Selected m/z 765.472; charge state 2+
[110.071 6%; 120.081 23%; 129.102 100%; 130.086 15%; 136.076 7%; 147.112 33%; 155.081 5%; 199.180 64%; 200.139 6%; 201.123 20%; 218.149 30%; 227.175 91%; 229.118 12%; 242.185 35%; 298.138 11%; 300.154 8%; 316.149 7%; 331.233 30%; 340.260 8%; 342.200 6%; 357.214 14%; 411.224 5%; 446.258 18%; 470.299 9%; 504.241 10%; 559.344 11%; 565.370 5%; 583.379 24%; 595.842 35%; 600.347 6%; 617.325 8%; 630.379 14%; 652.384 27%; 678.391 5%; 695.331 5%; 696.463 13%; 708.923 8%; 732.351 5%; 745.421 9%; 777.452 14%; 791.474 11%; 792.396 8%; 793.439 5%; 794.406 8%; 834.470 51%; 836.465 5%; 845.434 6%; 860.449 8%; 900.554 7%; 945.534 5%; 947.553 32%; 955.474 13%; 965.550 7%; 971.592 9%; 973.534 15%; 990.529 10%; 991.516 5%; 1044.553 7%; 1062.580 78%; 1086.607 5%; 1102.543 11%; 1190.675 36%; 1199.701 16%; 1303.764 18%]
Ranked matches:
1) LLLKDLGFALDLAK | 99%
PTMs: none
Chemical formula: C73H124N16O19
Calculated mass: 1528.9229 Da
Bond coverage: 13 of 13
Taxon: Bacillus atrophaeus
Precursor neutral mass: 1528.929 Da
Interpreted peaks:
120.081: immonium F
129.102: y1-18
130.086: y1-17
147.112: y1
199.180: a2
200.139: y2-18
201.123: y2-17
218.149: y2
227.175: b2
229.118: int. DL
242.185: int. LK
300.154: int. ALD
331.233: y3
340.260: b3
342.200: int. LDL
357.214: int. LKD
446.258: y4
470.299: int. LLKD
559.344: y5
565.370: b5-18
583.379: b5
595.842: y11^2
630.379: y6
652.384: y12^2
696.463: b6
708.923: y13^2
777.452: y7
834.470: y8
900.554: b8
947.553: y9
971.592: b9
1062.580: y10
1190.675: y11
1199.701: b11
1303.764: y12

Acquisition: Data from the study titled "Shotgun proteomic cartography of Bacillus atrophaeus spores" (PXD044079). Organism: Bacillus atrophaeus ATCC 9372. The sample: strain: ATCC 9372; material: spores; extract: SDS-PAGE single band, trypsin digest. The protease here was trypsin. Acquisition instrument: Q Exactive HF.